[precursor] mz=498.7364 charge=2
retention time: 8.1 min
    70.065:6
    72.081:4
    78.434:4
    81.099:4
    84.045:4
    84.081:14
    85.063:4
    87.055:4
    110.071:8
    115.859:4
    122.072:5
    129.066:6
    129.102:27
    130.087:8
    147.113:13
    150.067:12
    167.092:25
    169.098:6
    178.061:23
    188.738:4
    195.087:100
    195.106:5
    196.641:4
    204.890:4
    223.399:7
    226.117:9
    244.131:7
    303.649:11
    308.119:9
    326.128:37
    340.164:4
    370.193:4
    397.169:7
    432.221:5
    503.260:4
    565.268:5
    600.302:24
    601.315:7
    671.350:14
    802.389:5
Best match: GHMAPAGNNK
Chance of being right: 99%
PTMs: none
Elemental formula: C40H65N15O13S
Mass error: -2.5 ppm
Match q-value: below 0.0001
Neutral mass: 995.458 Da
Residues whose order the peaks leave open: G1-H2, G7-N9
Fragment matches:
b2	195.087
b3	326.128
y1-H2O	129.102
a2	167.092
y6	600.302
immonium K-NH3	84.081
y7	671.350
y1	147.113
internal-PAG	226.117
b3-H2O	308.119
y1-NH3	130.087
immonium H	110.071
y2-NH3	244.131
b4	397.169
internal-AG	129.066
internal-AP	169.098
immonium P	70.065
y8	802.389
y4	432.221
immonium N	87.055
internal-PAGN	340.164
y5	503.260

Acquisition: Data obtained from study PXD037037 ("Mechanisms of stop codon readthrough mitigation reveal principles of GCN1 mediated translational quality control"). Species in the dataset: Caenorhabditis elegans and Homo sapiens. Enzyme used for proteolysis: trypsin. Instrument: Q Exactive HF; fragmentation: HCD.